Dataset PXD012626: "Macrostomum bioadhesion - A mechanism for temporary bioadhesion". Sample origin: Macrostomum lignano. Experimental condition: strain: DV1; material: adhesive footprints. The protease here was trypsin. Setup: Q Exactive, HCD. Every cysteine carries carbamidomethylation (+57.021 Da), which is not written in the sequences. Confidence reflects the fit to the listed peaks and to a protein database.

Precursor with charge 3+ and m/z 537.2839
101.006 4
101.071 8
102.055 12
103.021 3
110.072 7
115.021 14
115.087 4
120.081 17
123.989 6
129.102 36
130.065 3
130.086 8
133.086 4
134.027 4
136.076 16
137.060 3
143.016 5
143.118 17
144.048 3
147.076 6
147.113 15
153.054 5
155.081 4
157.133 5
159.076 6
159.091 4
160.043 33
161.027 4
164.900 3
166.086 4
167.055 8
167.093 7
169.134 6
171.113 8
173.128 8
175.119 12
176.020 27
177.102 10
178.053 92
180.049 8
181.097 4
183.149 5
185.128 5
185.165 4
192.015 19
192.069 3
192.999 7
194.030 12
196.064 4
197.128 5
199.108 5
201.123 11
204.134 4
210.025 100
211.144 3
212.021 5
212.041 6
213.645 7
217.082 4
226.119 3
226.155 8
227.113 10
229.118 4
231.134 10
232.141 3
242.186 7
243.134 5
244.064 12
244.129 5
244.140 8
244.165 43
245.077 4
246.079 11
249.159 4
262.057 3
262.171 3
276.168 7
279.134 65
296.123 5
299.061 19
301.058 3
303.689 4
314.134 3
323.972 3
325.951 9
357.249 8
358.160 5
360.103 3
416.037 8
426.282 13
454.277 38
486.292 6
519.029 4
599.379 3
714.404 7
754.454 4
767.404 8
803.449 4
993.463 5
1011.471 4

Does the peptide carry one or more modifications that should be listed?
Negative.

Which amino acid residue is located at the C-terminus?
Residue: lysine (K).

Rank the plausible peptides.
SRPLPTDEDIELPK, very high

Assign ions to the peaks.
147.113 = y1 | 244.165 = y2 | 357.249 = y3 | 486.292 = y4 | 599.379 = y5 | 714.404 = y6 | 244.140 = b2 | 454.277 = b4 | 276.168 = b5^2 | 767.404 = b7 | 1011.471 = b9 | 129.102 = y1-18 | 130.086 = y1-17 | 226.155 = y2-18 | 227.113 = b2-17 | 993.463 = b9-18 | 426.282 = a4 | 102.055 = immonium E

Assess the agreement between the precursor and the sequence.
The deviation from the calculated m/z of 537.2859 is -3.7 ppm.